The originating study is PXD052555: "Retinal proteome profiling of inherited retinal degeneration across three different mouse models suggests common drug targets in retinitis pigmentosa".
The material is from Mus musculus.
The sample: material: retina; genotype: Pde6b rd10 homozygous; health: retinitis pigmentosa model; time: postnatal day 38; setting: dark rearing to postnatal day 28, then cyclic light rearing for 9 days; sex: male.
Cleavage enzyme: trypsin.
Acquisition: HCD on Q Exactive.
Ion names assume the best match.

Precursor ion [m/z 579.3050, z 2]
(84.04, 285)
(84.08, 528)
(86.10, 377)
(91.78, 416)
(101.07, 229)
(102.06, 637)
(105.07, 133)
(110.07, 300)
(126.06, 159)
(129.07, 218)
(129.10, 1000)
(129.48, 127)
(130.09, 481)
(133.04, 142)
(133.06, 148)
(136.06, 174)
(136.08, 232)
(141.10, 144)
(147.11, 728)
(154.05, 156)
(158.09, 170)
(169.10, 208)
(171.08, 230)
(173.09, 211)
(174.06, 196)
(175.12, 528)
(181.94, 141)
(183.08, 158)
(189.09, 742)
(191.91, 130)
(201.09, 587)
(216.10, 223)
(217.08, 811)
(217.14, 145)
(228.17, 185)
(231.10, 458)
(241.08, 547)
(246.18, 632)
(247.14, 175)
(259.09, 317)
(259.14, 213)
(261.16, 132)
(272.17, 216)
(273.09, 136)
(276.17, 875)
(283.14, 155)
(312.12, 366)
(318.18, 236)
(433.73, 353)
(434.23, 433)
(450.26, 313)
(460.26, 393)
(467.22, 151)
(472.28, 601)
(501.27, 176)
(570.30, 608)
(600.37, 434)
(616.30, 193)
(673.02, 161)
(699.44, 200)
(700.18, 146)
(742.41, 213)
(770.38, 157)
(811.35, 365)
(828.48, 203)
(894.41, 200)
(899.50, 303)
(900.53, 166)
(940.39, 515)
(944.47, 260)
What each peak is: y1 at 147.11; y2 at 246.18; y4 at 472.28; y5 at 600.37; y6 at 699.44; y7 at 828.48; y8 at 899.50; y8^2 at 450.26; b2 at 259.09; y1-18 at 129.10; y1-17 at 130.09; y2-18 at 228.17; b2-18 at 241.08; b3-18 at 312.12; b8-18 at 894.41; a1 at 102.06; a2 at 231.10; p-18^2 at 570.30; E-18 immonium at 84.04; K-17 immonium at 84.08
Sequences that fit: {"EEAEVKPEVK": 0.99}
Mods: none
Calculated mass: 1156.5976 Da
Share of listed intensity explained: 41%
Bond coverage: 7 of 9
Residues the ladder does not order: P7-E8